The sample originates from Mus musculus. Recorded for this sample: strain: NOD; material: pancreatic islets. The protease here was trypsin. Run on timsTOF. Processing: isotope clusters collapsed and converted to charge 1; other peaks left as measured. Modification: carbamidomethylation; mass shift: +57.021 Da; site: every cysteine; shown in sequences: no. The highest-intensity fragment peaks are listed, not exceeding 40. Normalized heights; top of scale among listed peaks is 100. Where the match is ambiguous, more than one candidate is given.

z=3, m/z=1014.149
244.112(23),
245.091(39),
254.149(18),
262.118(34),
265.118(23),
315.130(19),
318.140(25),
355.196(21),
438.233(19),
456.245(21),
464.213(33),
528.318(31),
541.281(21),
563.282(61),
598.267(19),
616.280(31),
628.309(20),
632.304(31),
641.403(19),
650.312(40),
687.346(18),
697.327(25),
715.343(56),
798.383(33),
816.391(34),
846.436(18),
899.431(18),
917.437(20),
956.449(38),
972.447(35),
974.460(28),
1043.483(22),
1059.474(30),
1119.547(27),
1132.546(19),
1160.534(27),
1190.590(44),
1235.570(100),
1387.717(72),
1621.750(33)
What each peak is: 262.12 -> y_2 +WG; 1235.57 -> y_12; 265.12 -> b_2 +YT; 464.21 -> b_4 +AQ; 563.28 -> b_5 +V; 650.31 -> b_6 +S; 846.44 -> b_8 +PV; 1119.55 -> b_10 +CL; 1190.59 -> b_11 +A; 1621.75 -> b_15; 244.11 -> y_2-H2O; 632.30 -> b_6-H2O; 315.13 -> internal NEA; 355.20 -> internal LPSG; 456.25 -> internal PSGLT; 541.28 -> internal PVCLA; 616.28 -> internal PSGLTC; 628.31 -> internal PVCLAS
Leading candidate: YTAQVSPVCLASTNEALPSGLTCVTTGWG, fairly confident
Modifications: only the fixed ones
Molecular formula: C131H206N34O45S2
Share of listed intensity explained: 48%
Cleavages seen: 10 of 28
Protein's organism: Mus musculus
Precursor neutral mass: 3039.425 Da
Order not fixed by the main ion series: Y1-T2, A3-Q4, P7-V8, C9-L10, S12-E15, A16-L17, P18-G27, W28-G29